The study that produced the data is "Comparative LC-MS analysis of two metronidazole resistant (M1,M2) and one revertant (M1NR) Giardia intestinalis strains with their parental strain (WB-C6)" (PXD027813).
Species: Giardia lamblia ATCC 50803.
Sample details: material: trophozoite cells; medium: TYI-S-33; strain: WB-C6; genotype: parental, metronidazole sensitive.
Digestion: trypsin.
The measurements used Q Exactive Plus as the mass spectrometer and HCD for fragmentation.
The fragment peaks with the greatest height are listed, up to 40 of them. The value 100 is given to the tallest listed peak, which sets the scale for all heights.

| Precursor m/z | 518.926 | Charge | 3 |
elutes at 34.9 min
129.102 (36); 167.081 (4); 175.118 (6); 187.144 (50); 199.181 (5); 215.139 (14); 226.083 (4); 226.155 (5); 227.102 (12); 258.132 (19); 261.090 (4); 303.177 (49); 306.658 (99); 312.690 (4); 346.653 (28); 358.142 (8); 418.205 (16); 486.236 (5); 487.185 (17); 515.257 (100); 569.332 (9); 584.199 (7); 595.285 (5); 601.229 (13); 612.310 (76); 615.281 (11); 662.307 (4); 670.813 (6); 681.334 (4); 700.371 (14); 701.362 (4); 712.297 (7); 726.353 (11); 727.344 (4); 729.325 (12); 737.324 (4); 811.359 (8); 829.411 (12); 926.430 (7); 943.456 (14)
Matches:
1. TLKPEMENPPDAGR	high
Modified residues: none; Formula: C65H107N19O23S; Calculated mass: 1553.7508 Da; Explained intensity: 80%; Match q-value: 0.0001
Annotation: 175.118 y1, 303.177 y3, 418.205 y4, 515.257 y5, 258.132 y5++, 612.310 y6, 306.658 y6++, 726.353 y7, 670.813 y12++, 215.139 b2, 569.332 b5, 700.371 b6, 829.411 b7, 943.456 b8, 595.285 y6-NH3, 926.430 b8-NH3, 187.144 a2, 226.155 internal KP, 227.102 internal PE, 261.090 internal EM, 358.142 internal PEM, 486.236 internal KPEM, 487.185 internal PEME, 601.229 internal PEMEN